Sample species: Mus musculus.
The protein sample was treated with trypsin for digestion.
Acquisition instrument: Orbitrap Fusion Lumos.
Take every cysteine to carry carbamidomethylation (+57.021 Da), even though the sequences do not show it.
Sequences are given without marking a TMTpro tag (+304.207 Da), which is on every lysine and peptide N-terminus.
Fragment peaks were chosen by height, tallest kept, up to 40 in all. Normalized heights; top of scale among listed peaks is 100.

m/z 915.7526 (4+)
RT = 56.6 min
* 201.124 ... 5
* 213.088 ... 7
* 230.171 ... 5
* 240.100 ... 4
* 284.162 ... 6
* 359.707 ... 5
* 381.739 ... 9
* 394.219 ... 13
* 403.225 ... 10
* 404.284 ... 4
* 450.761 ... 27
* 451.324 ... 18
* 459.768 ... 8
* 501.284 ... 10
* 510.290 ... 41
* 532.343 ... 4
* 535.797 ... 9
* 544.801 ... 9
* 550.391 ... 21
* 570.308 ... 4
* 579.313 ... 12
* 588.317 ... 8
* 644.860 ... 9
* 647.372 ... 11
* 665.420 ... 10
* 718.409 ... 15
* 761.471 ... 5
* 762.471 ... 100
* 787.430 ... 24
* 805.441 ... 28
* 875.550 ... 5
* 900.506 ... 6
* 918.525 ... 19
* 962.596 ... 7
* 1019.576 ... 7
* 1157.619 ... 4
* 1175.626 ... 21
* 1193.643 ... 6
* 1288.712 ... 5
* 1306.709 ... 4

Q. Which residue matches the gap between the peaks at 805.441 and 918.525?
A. The residue matching the gap of 113.084 is leucine or isoleucine (L/I), residue mass 113.084.

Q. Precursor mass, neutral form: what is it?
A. The calculation (m/z − 1.00728) × 4 returns 3658.981 Da.

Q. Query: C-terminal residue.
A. K (lysine).

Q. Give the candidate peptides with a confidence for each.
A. VQDASLTSSILSGASLTDSTSSATLSIPDVK (99%)

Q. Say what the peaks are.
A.
201.12 → SL internal
213.09 → PD internal
381.74 → y4++
404.28 → b1
451.32 → y1
532.34 → b2
550.39 → y2
647.37 → b3
665.42 → y3
718.41 → b4
762.47 → y4
787.43 → b5-H2O
805.44 → b5
875.55 → y5
900.51 → b6-H2O
918.53 → b6
962.60 → y6
1019.58 → b7
1175.63 → b9-H2O
1193.64 → b9
1288.71 → b10-H2O
1306.71 → b10